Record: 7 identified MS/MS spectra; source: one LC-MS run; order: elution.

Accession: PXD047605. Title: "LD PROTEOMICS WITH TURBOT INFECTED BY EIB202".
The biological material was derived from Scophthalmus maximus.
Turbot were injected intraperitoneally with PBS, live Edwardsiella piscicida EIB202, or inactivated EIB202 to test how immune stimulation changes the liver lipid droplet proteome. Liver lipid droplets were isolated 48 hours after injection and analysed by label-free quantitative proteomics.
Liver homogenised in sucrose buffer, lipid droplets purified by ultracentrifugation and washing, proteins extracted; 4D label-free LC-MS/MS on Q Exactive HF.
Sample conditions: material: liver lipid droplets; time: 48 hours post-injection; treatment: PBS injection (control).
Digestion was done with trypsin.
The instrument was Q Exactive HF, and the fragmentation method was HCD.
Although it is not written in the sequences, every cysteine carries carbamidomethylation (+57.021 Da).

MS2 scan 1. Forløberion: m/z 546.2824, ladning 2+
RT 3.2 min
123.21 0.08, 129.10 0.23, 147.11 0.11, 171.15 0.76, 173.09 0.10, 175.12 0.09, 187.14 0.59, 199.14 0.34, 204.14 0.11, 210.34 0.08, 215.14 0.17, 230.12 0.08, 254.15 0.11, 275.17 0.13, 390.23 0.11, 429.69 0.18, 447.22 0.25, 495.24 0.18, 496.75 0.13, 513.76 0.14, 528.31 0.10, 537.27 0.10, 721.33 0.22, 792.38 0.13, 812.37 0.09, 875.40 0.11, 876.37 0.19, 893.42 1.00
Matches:
1. VVTAESDKDK [almost certain, 99%]
Precursor error: -0.3 ppm
Neutral mass: 1090.550 Da
Fragment ions:
123.21 0.08 ?, 129.10 0.23 y(1)-H2O, 147.11 0.11 y(1), 171.15 0.76 a(2), 173.09 0.10 int(TA), 175.12 0.09 ?, 187.14 0.59 ?, 199.14 0.34 b(2), 204.14 0.11 ?, 210.34 0.08 ?, 215.14 0.17 ?, 230.12 0.08 ?, 254.15 0.11 ?, 275.17 0.13 ?, 390.23 0.11 y(3), 429.69 0.18 ?, 447.22 0.25 y(8)^2, 495.24 0.18 ?, 496.75 0.13 y(9)^2, 513.76 0.14 ?, 528.31 0.10 ?, 537.27 0.10 precursor-H2O^2, 721.33 0.22 y(6), 792.38 0.13 y(7), 812.37 0.09 ?, 875.40 0.11 ?, 876.37 0.19 ?, 893.42 1.00 y(8)

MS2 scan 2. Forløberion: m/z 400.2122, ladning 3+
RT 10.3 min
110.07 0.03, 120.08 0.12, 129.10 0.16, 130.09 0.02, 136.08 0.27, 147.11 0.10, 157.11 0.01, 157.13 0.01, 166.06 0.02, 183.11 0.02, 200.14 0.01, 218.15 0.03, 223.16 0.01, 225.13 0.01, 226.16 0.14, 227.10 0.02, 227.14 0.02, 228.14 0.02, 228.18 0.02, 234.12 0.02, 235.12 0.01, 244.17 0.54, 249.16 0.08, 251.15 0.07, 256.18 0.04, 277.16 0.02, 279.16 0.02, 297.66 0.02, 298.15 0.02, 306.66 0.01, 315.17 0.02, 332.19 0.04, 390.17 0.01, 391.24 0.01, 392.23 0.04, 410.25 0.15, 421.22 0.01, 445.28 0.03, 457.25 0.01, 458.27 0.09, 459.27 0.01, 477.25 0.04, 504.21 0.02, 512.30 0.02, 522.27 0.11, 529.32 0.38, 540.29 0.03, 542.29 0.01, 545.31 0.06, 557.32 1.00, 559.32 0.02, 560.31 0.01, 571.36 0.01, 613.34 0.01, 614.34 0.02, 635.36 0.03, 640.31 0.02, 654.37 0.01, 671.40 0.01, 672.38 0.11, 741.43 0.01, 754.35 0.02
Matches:
1. LHPEYNINAK [almost certain, 99%]
Precursor error: +0.5 ppm
Neutral mass: 1197.615 Da
Fragment ions:
110.07 0.03 immonium H, 120.08 0.12 ?, 129.10 0.16 y(1)-H2O, 130.09 0.02 y(1)-NH3, 136.08 0.27 immonium Y, 147.11 0.10 y(1), 157.11 0.01 ?, 157.13 0.01 ?, 166.06 0.02 ?, 183.11 0.02 ?, 200.14 0.01 y(2)-H2O, 218.15 0.03 y(2), 223.16 0.01 a(2), 225.13 0.01 ?, 226.16 0.14 ?, 227.10 0.02 ?, 227.14 0.02 ?, 228.14 0.02 ?, 228.18 0.02 ?, 234.12 0.02 ?, 235.12 0.01 ?, 244.17 0.54 ?, 249.16 0.08 ?, 251.15 0.07 b(2), 256.18 0.04 ?, 277.16 0.02 ?, 279.16 0.02 ?, 297.66 0.02 ?, 298.15 0.02 ?, 306.66 0.01 ?, 315.17 0.02 y(3)-NH3, 332.19 0.04 y(3), 390.17 0.01 ?, 391.24 0.01 ?, 392.23 0.04 ?, 410.25 0.15 ?, 421.22 0.01 ?, 445.28 0.03 y(4), 457.25 0.01 ?, 458.27 0.09 ?, 459.27 0.01 ?, 477.25 0.04 b(4), 504.21 0.02 ?, 512.30 0.02 ?, 522.27 0.11 ?, 529.32 0.38 ?, 540.29 0.03 ?, 542.29 0.01 ?, 545.31 0.06 ?, 557.32 1.00 ?, 559.32 0.02 y(5), 560.31 0.01 ?, 571.36 0.01 ?, 613.34 0.01 ?, 614.34 0.02 ?, 635.36 0.03 ?, 640.31 0.02 b(5), 654.37 0.01 ?, 671.40 0.01 ?, 672.38 0.11 ?, 741.43 0.01 ?, 754.35 0.02 b(6)
Further peaks fit a co-eluting peptide: RVPGFPK (2+), giving y(2) 244.17, b(2) 256.18, y(3) 391.24, b(4) 410.25, y(5) 545.31, b(5) 557.32, b(6) 654.37

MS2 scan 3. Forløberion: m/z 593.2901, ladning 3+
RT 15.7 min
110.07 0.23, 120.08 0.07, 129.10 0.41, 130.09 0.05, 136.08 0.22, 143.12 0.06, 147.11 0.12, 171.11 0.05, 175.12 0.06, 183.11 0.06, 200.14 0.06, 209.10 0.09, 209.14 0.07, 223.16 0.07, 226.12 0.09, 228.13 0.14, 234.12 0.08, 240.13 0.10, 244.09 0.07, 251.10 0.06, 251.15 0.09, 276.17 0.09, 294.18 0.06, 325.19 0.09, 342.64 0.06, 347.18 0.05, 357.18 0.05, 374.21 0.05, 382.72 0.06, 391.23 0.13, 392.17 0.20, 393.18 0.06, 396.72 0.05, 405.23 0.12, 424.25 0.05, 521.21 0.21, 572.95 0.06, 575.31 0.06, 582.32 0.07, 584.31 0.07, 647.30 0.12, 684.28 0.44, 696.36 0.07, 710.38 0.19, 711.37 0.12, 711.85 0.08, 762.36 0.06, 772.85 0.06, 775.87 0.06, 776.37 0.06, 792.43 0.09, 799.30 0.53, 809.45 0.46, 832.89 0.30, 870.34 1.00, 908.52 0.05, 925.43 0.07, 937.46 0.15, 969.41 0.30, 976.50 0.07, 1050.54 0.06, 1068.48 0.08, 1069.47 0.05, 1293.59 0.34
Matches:
1. INEKPQVVADYECGR [almost certain, 99%]
Precursor error: +1.1 ppm
Neutral mass: 1776.848 Da
Fragment ions:
110.07 0.23 ?, 120.08 0.07 ?, 129.10 0.41 ?, 130.09 0.05 ?, 136.08 0.22 immonium Y, 143.12 0.06 int(VA-CO), 147.11 0.12 ?, 171.11 0.05 int(VA), 175.12 0.06 y(1), 183.11 0.06 ?, 200.14 0.06 a(2), 209.10 0.09 ?, 209.14 0.07 ?, 223.16 0.07 ?, 226.12 0.09 int(PQ), 228.13 0.14 b(2), 234.12 0.08 ?, 240.13 0.10 ?, 244.09 0.07 int(NE), 251.10 0.06 ?, 251.15 0.09 ?, 276.17 0.09 ?, 294.18 0.06 ?, 325.19 0.09 int(PQV), 342.64 0.06 y(5)^2, 347.18 0.05 b(6)-NH3^2, 357.18 0.05 b(3), 374.21 0.05 ?, 382.72 0.06 ?, 391.23 0.13 ?, 392.17 0.20 y(3), 393.18 0.06 ?, 396.72 0.05 b(7)-NH3^2, 405.23 0.12 b(7)^2, 424.25 0.05 int(PQVV), 521.21 0.21 y(4), 572.95 0.06 ?, 575.31 0.06 ?, 582.32 0.07 b(5), 584.31 0.07 ?, 647.30 0.12 y(11)^2, 684.28 0.44 y(5), 696.36 0.07 ?, 710.38 0.19 b(6), 711.37 0.12 ?, 711.85 0.08 ?, 762.36 0.06 ?, 772.85 0.06 ?, 775.87 0.06 y(13)^2, 776.37 0.06 y(13)^2 M+1, 792.43 0.09 b(7)-NH3, 799.30 0.53 y(6), 809.45 0.46 b(7), 832.89 0.30 y(14)^2, 870.34 1.00 y(7), 908.52 0.05 b(8), 925.43 0.07 ?, 937.46 0.15 ?, 969.41 0.30 y(8), 976.50 0.07 ?, 1050.54 0.06 ?, 1068.48 0.08 y(9), 1069.47 0.05 ?, 1293.59 0.34 y(11)

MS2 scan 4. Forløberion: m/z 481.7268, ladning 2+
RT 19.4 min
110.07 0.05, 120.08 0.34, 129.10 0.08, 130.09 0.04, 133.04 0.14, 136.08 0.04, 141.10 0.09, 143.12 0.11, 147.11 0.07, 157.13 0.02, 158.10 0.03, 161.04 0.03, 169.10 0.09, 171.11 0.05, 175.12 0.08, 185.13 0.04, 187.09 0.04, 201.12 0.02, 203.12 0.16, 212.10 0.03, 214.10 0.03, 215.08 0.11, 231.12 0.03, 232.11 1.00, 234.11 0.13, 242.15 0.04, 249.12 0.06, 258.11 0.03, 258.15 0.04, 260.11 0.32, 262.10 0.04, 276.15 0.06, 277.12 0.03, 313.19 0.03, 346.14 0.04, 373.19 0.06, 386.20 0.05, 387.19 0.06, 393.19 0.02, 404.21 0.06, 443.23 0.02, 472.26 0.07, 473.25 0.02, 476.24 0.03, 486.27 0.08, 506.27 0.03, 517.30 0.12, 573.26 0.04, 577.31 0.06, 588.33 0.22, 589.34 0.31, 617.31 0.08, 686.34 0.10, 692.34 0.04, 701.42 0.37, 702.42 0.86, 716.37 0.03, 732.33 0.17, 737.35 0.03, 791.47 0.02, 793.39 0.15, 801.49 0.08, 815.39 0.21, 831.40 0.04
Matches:
1. MVDMPVDR [highly likely, 90%]
Precursor error: +3.0 ppm
Neutral mass: 961.439 Da
Fragment ions:
110.07 0.05 ?, 120.08 0.34 ?, 129.10 0.08 ?, 130.09 0.04 ?, 133.04 0.14 ?, 136.08 0.04 ?, 141.10 0.09 ?, 143.12 0.11 ?, 147.11 0.07 ?, 157.13 0.02 ?, 158.10 0.03 ?, 161.04 0.03 ?, 169.10 0.09 ?, 171.11 0.05 ?, 175.12 0.08 y(1), 185.13 0.04 ?, 187.09 0.04 ?, 201.12 0.02 ?, 203.12 0.16 a(2), 212.10 0.03 ?, 214.10 0.03 ?, 215.08 0.11 ?, 231.12 0.03 b(2), 232.11 1.00 ?, 234.11 0.13 ?, 242.15 0.04 ?, 249.12 0.06 ?, 258.11 0.03 ?, 258.15 0.04 ?, 260.11 0.32 ?, 262.10 0.04 ?, 276.15 0.06 ?, 277.12 0.03 ?, 313.19 0.03 ?, 346.14 0.04 b(3), 373.19 0.06 ?, 386.20 0.05 ?, 387.19 0.06 ?, 393.19 0.02 ?, 404.21 0.06 ?, 443.23 0.02 ?, 472.26 0.07 ?, 473.25 0.02 ?, 476.24 0.03 ?, 486.27 0.08 y(4), 506.27 0.03 ?, 517.30 0.12 ?, 573.26 0.04 ?, 577.31 0.06 ?, 588.33 0.22 ?, 589.34 0.31 ?, 617.31 0.08 y(5), 686.34 0.10 ?, 692.34 0.04 ?, 701.42 0.37 ?, 702.42 0.86 ?, 716.37 0.03 ?, 732.33 0.17 y(6), 737.35 0.03 ?, 791.47 0.02 ?, 793.39 0.15 ?, 801.49 0.08 ?, 815.39 0.21 ?, 831.40 0.04 y(7)
Further peaks fit a co-eluting peptide: CVIALQEK (2+), giving y(1) 147.11, b(2) 260.11, y(2) 276.15, b(3) 373.19, y(3) 404.21, y(4) 517.30, y(5) 588.33, y(6) 701.42

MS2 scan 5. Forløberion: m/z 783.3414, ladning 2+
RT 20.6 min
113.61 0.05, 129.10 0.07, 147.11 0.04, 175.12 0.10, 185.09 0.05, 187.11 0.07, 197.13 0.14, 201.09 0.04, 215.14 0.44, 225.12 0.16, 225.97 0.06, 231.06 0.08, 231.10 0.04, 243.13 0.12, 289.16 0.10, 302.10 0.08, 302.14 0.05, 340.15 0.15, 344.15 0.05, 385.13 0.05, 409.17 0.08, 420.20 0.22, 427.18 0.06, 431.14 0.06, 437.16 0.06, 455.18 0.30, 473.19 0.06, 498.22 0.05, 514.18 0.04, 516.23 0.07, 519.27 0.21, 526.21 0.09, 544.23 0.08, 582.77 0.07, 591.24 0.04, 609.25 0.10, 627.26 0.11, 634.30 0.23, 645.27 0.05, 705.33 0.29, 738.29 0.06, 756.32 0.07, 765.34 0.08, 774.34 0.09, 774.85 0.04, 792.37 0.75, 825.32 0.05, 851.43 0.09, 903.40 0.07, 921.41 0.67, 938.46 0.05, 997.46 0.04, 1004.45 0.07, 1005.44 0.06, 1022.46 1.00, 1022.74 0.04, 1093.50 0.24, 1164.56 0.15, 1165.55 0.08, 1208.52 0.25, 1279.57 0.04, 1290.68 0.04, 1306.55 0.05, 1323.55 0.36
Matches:
1. ELDDATESADVMNR [almost certain, 99%]
Precursor error: +0.5 ppm
Neutral mass: 1564.668 Da
Fragment ions:
113.61 0.05 ?, 129.10 0.07 ?, 147.11 0.04 ?, 175.12 0.10 y(1), 185.09 0.05 ?, 187.11 0.07 ?, 197.13 0.14 ?, 201.09 0.04 ?, 215.14 0.44 a(2), 225.12 0.16 b(2)-H2O, 225.97 0.06 ?, 231.06 0.08 int(DD), 231.10 0.04 int(TE), 243.13 0.12 b(2), 289.16 0.10 y(2), 302.10 0.08 int(DDA), 302.14 0.05 int(ATE), 340.15 0.15 b(3)-H2O, 344.15 0.05 int(LDD), 385.13 0.05 ?, 409.17 0.08 ?, 420.20 0.22 y(3), 427.18 0.06 ?, 431.14 0.06 ?, 437.16 0.06 ?, 455.18 0.30 b(4)-H2O, 473.19 0.06 b(4), 498.22 0.05 ?, 514.18 0.04 ?, 516.23 0.07 a(5), 519.27 0.21 y(4), 526.21 0.09 b(5)-H2O, 544.23 0.08 b(5), 582.77 0.07 ?, 591.24 0.04 ?, 609.25 0.10 ?, 627.26 0.11 b(6)-H2O, 634.30 0.23 y(5), 645.27 0.05 b(6), 705.33 0.29 y(6), 738.29 0.06 ?, 756.32 0.07 ?, 765.34 0.08 ?, 774.34 0.09 precursor-H2O^2, 774.85 0.04 ?, 792.37 0.75 y(7), 825.32 0.05 ?, 851.43 0.09 ?, 903.40 0.07 y(8)-H2O, 921.41 0.67 y(8), 938.46 0.05 ?, 997.46 0.04 ?, 1004.45 0.07 y(9)-H2O, 1005.44 0.06 y(9)-NH3, 1022.46 1.00 y(9), 1022.74 0.04 ?, 1093.50 0.24 y(10), 1164.56 0.15 ?, 1165.55 0.08 ?, 1208.52 0.25 y(11), 1279.57 0.04 ?, 1290.68 0.04 ?, 1306.55 0.05 ?, 1323.55 0.36 y(12)

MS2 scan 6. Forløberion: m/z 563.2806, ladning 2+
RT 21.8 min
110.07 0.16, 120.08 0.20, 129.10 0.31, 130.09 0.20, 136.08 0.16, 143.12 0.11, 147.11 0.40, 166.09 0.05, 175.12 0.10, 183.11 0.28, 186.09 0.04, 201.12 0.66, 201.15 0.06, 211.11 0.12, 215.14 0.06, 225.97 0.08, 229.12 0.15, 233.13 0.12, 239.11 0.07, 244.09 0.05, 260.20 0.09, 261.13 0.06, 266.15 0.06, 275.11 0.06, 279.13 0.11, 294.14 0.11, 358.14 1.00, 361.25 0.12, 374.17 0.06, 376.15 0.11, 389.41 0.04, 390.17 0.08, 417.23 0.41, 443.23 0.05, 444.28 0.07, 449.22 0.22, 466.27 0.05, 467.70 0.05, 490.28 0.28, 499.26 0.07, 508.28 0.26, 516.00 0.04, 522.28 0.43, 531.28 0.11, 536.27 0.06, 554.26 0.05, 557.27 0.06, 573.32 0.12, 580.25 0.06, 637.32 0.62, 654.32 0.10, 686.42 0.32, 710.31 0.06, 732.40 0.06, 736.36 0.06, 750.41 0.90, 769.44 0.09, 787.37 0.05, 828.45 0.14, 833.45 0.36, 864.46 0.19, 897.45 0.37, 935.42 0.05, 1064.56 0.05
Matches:
1. EVM[+15.9949]LEM[+15.9949]TLK [almost certain, 99%]
Precursor error: +0.8 ppm
Neutral mass: 1124.547 Da
Fragment ions:
110.07 0.16 ?, 120.08 0.20 ?, 129.10 0.31 y(1)-H2O, 130.09 0.20 y(1)-NH3, 136.08 0.16 ?, 143.12 0.11 ?, 147.11 0.40 y(1), 166.09 0.05 ?, 175.12 0.10 ?, 183.11 0.28 ?, 186.09 0.04 ?, 201.12 0.66 a(2), 201.15 0.06 ?, 211.11 0.12 b(2)-H2O, 215.14 0.06 int(TL), 225.97 0.08 ?, 229.12 0.15 b(2), 233.13 0.12 int(M[+15.9949]L-CO), 239.11 0.07 ?, 244.09 0.05 ?, 260.20 0.09 y(2), 261.13 0.06 int(M[+15.9949]L), 266.15 0.06 ?, 275.11 0.06 ?, 279.13 0.11 ?, 294.14 0.11 ?, 358.14 1.00 b(3)-H2O, 361.25 0.12 y(3), 374.17 0.06 ?, 376.15 0.11 b(3), 389.41 0.04 ?, 390.17 0.08 int(M[+15.9949]LE), 417.23 0.41 y(7)-CH4SO^2, 443.23 0.05 ?, 444.28 0.07 y(4)-CH4SO, 449.22 0.22 y(7)^2, 466.27 0.05 ?, 467.70 0.05 ?, 490.28 0.28 ?, 499.26 0.07 ?, 508.28 0.26 y(4), 516.00 0.04 ?, 522.28 0.43 ?, 531.28 0.11 precursor-CH4SO^2, 536.27 0.06 ?, 554.26 0.05 ?, 557.27 0.06 ?, 573.32 0.12 y(5)-CH4SO, 580.25 0.06 ?, 637.32 0.62 y(5), 654.32 0.10 ?, 686.42 0.32 ?, 710.31 0.06 ?, 732.40 0.06 y(6)-H2O, 736.36 0.06 ?, 750.41 0.90 y(6), 769.44 0.09 ?, 787.37 0.05 ?, 828.45 0.14 ?, 833.45 0.36 y(7)-CH4SO, 864.46 0.19 ?, 897.45 0.37 y(7), 935.42 0.05 ?, 1064.56 0.05 ?

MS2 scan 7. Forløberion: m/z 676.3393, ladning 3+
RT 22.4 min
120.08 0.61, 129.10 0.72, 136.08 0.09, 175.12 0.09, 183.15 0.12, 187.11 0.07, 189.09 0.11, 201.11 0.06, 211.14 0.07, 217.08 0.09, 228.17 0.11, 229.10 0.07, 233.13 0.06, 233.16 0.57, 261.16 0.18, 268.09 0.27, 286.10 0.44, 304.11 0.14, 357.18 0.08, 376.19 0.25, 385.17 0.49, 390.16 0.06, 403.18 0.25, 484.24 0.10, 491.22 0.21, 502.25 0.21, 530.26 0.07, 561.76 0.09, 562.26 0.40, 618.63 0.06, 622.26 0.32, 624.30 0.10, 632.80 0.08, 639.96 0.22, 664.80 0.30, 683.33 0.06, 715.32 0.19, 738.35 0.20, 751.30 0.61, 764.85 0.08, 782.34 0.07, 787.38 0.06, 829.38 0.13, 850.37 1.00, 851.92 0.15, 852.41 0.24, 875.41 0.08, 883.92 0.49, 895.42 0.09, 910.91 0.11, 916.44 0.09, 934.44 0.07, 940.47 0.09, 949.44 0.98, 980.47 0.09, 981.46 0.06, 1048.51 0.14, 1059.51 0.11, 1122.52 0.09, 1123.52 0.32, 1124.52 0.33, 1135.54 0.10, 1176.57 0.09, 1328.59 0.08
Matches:
1. FLSTGHQYLEINSDM[+15.9949]KK [highly likely, 90%]
Precursor error: +6.5 ppm
Neutral mass: 2025.996 Da
Fragment ions:
120.08 0.61 immonium F, 129.10 0.72 y(1)-H2O, 136.08 0.09 immonium Y, 175.12 0.09 ?, 183.15 0.12 ?, 187.11 0.07 ?, 189.09 0.11 ?, 201.11 0.06 ?, 211.14 0.07 ?, 217.08 0.09 ?, 228.17 0.11 ?, 229.10 0.07 ?, 233.13 0.06 ?, 233.16 0.57 a(2), 261.16 0.18 b(2), 268.09 0.27 ?, 286.10 0.44 ?, 304.11 0.14 ?, 357.18 0.08 int(EIN), 376.19 0.25 ?, 385.17 0.49 ?, 390.16 0.06 ?, 403.18 0.25 ?, 484.24 0.10 ?, 491.22 0.21 ?, 502.25 0.21 ?, 530.26 0.07 ?, 561.76 0.09 ?, 562.26 0.40 ?, 618.63 0.06 ?, 622.26 0.32 ?, 624.30 0.10 y(5), 632.80 0.08 ?, 639.96 0.22 ?, 664.80 0.30 ?, 683.33 0.06 ?, 715.32 0.19 ?, 738.35 0.20 y(6), 751.30 0.61 ?, 764.85 0.08 ?, 782.34 0.07 ?, 787.38 0.06 ?, 829.38 0.13 ?, 850.37 1.00 ?, 851.92 0.15 y(15)-CH4SO^2, 852.41 0.24 ?, 875.41 0.08 y(15)-NH3^2, 883.92 0.49 y(15)^2, 895.42 0.09 ?, 910.91 0.11 ?, 916.44 0.09 b(8)-H2O, 934.44 0.07 b(8), 940.47 0.09 y(16)^2, 949.44 0.98 ?, 980.47 0.09 y(8), 981.46 0.06 ?, 1048.51 0.14 ?, 1059.51 0.11 ?, 1122.52 0.09 ?, 1123.52 0.32 ?, 1124.52 0.33 ?, 1135.54 0.10 ?, 1176.57 0.09 b(10), 1328.59 0.08 ?
Further peaks fit a co-eluting peptide: DTSVVVEMDNSR (2+), giving y(1) 175.12, b(2) 217.08, b(3) 304.11, y(3) 376.19, b(4) 403.18, y(4) 491.22, b(5) 502.25, y(5) 622.26, y(6) 751.30, y(7) 850.37, y(8) 949.44, y(9) 1048.51, y(10) 1135.54